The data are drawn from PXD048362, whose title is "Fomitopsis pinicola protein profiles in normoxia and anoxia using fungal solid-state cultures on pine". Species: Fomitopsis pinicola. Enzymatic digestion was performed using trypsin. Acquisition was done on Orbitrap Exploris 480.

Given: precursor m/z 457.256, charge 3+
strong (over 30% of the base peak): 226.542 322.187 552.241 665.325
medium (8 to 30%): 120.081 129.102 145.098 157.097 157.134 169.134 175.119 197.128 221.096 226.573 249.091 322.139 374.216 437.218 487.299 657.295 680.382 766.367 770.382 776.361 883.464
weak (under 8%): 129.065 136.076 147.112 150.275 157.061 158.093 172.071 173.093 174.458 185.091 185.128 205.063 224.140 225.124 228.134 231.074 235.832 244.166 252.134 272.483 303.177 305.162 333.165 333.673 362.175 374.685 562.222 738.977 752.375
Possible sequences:
#1 QRQEDLLLAGAR, 0.99
Modified residues: none
Elemental formula: C57H100N20O19
Calculated monoisotopic mass: 1368.7474 Da
Explained intensity: 16%
Bonds covered: 6 of 11
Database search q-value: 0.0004
Observed mass: 1368.746 Da
Stretches of unproven order: Q1-D5, G10-A11
Fragment assignments:
175.119: y1
374.216: y4
657.295: b5
487.299: y5
770.382: b6
883.464: b7
303.177: y3
158.093: y1-NH3
752.375: b6-H2O